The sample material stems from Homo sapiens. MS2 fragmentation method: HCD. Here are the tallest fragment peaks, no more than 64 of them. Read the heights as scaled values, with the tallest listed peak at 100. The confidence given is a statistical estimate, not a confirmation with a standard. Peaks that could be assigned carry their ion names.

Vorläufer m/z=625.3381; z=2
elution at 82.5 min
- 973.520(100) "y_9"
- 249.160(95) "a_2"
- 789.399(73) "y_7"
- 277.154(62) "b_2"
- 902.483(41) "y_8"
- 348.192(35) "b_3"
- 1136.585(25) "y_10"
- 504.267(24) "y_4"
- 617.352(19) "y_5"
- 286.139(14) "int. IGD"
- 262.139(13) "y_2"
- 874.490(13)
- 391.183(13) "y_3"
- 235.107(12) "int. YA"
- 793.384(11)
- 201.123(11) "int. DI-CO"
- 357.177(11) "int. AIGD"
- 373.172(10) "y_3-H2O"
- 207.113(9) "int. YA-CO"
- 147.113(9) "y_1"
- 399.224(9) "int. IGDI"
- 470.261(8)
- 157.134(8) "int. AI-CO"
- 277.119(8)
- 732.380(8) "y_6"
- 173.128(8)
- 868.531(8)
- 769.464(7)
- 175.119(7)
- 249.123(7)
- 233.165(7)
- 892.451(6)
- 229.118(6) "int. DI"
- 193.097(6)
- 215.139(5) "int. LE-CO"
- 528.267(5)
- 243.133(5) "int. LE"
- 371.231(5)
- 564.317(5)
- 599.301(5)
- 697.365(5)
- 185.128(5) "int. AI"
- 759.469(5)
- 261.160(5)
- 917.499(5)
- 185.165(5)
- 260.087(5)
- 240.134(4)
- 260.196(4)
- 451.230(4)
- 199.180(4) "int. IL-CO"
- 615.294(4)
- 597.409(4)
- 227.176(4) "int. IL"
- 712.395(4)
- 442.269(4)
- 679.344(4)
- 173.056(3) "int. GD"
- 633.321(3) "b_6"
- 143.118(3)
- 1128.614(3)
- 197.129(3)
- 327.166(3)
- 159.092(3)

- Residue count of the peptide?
  Residues: 11.

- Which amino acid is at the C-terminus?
  It is lysine (K).

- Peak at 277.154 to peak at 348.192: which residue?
  With a residue mass of 71.037, alanine (A) matches the gap of 71.038.

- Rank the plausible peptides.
  IYAIGDILEDK, 0.99

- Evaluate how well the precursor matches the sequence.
  That is an error of +1.2 ppm, since the calculated m/z is 625.3374.